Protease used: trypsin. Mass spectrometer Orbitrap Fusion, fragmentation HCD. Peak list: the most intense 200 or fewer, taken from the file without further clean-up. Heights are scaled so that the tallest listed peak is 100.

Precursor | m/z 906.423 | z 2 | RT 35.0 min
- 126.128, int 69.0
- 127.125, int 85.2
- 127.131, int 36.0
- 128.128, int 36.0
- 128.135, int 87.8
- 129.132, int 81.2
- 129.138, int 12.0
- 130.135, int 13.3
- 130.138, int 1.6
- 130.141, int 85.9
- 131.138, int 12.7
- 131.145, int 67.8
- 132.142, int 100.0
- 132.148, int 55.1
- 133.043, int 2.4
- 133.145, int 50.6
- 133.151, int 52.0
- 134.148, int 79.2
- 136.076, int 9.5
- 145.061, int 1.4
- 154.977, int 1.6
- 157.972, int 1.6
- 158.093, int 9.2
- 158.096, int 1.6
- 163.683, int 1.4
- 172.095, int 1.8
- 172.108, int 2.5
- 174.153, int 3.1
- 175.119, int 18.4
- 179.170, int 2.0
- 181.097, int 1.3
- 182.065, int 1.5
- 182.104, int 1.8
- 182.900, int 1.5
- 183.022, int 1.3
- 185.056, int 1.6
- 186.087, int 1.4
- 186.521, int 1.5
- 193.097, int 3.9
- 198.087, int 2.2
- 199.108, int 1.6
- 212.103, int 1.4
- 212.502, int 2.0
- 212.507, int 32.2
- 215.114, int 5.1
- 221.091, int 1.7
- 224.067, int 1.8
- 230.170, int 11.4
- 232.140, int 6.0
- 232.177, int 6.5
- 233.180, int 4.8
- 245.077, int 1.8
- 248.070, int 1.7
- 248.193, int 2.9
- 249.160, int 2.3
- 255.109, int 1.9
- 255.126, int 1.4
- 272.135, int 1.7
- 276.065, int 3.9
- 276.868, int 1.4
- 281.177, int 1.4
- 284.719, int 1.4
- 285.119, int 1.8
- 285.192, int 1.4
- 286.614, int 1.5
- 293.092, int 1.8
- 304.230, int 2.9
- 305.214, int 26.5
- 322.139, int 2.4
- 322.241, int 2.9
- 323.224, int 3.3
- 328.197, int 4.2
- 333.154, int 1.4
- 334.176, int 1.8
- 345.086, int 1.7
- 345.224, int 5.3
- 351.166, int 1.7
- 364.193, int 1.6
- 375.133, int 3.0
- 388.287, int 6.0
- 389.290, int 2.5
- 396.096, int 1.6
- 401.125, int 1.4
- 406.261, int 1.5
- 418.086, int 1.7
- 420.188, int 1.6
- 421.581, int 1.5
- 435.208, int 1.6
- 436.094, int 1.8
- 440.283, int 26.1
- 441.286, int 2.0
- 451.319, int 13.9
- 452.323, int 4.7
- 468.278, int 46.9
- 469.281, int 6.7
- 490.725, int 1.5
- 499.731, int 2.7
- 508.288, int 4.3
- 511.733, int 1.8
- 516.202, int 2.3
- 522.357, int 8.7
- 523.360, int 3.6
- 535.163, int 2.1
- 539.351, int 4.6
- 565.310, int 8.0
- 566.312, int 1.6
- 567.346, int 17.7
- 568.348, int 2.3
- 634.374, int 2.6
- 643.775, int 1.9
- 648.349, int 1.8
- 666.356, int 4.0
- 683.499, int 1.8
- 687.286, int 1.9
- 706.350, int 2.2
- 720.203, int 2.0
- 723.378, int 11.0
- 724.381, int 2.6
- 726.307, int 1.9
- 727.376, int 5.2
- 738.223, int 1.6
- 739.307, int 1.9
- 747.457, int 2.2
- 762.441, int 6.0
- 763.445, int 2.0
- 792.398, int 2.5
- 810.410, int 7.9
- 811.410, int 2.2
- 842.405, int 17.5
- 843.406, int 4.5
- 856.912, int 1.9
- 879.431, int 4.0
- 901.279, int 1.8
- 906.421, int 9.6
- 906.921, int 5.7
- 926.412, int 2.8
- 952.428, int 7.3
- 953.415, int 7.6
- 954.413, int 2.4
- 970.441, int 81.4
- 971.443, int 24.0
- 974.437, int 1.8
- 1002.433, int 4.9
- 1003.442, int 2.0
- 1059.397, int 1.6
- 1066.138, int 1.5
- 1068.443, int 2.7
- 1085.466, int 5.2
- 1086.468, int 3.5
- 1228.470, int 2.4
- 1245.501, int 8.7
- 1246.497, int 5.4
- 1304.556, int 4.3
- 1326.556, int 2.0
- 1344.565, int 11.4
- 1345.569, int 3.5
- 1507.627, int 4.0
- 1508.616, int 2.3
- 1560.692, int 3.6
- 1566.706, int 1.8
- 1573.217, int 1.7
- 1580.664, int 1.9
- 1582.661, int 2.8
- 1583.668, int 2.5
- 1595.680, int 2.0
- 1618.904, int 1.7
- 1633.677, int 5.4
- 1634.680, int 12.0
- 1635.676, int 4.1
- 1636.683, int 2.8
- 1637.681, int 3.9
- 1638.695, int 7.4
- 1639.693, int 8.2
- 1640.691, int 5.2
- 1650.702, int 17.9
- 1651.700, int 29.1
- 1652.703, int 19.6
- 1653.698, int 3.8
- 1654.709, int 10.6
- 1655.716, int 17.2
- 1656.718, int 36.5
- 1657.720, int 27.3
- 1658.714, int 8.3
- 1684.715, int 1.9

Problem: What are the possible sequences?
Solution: [TMTpro]-YVC[Carbamidomethyl]DC[Carbamidomethyl]SGTGYLGR
Probability: 99%

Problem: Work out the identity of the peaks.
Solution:
ion	m/z
reporter	126.128
reporter	127.125
reporter	127.131
reporter	128.128
reporter	128.135
reporter	129.132
reporter	129.138
reporter	130.135
reporter	130.138
reporter	130.141
reporter	131.138
reporter	131.145
reporter	132.142
reporter	132.148
imm C(cam)	133.043
reporter	133.145
reporter	133.151
reporter	134.148
imm Y	136.076
int. SG	145.061
y1-NH3	158.093
y1	175.119
int. GY-CO	193.097
y2-NH3	215.114
int. GY	221.091
y2	232.140
int. C[Carbamidomethyl]S	248.070
int. C[Carbamidomethyl]D	276.065
cleaved tag	305.214
int. TGY	322.139
y3-NH3	328.197
int. GYL	334.176
y3	345.224
int. VC[Carbamidomethyl]D	375.133
int. C[Carbamidomethyl]DC[Carbamidomethyl]	436.094
a1	440.283
a1 M+1	441.286
b1	468.278
b1 M+1	469.281
y4	508.288
int. VC[Carbamidomethyl]DC[Carbamidomethyl]	535.163
a2	539.351
y5	565.310
y5 M+1	566.312
b2	567.346
b2 M+1	568.348
y6-H2O	648.349
y6	666.356
y7-NH3	706.350
y7	723.378
y7 M+1	724.381
b3	727.376
y8-H2O	792.398
y8	810.410
y8 M+1	811.410
b4	842.405
b4 M+1	843.406
precursor 2+	906.421
precursor 2+ M+1	906.921
y9-H2O	952.428
y9-NH3	953.415
y9-NH3 M+1	954.413
y9	970.441
y9 M+1	971.443
a5	974.437
b5	1002.433
b5 M+1	1003.442
y10-NH3	1068.443
y10	1085.466
y10 M+1	1086.468
y11-NH3	1228.470
y11	1245.501
y11 M+1	1246.497
b9	1304.556
y12-H2O	1326.556
y12	1344.565
y12 M+1	1345.569

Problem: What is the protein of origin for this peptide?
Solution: Neurexin-1 (Nrxn1, Q63372), residues 721 to 733; number of other genes with the same peptide: 1.